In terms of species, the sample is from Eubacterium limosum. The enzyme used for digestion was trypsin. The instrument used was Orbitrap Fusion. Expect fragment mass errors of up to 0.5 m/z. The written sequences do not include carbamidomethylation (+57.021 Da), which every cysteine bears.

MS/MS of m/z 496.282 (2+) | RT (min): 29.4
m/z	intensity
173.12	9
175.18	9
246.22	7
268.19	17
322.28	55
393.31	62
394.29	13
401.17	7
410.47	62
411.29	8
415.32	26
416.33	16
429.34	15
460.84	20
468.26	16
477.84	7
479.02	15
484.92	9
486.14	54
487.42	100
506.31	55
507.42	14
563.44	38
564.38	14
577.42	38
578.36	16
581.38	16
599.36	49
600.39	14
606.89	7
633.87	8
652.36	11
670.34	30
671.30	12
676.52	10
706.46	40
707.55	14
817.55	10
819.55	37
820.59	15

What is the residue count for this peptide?
The peptide is 9 residues long.

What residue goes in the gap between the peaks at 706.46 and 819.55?
Observed difference: 113.09. Matching residue: leucine or isoleucine (L/I). Residue mass: 113.08.

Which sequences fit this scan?
ATLEAIAFR (0.99)

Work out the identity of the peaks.
173.12 b2, 175.18 y1, 268.19 b3-H2O, 322.28 y2, 393.31 y3, 394.29 y3 13C, 401.17 y7-H2O++, 410.47 y7++, 415.32 b4, 460.84 y8++, 468.26 b5-H2O, 487.42 p-H2O++, 506.31 y4, 507.42 y4 13C, 577.42 y5, 578.36 y5 13C, 581.38 b6-H2O, 599.36 b6, 600.39 b6 13C, 652.36 b7-H2O, 670.34 b7, 671.30 b7 13C, 706.46 y6, 707.55 y6 13C, 817.55 b8, 819.55 y7, 820.59 y7 13C

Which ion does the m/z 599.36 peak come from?
That's b6 at m/z 599.36, in other words the first 6 residues (ATLEAI), charge 1+.

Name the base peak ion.
The ion observed at m/z 487.42 is p-H2O++. It represents the whole peptide after loss of water.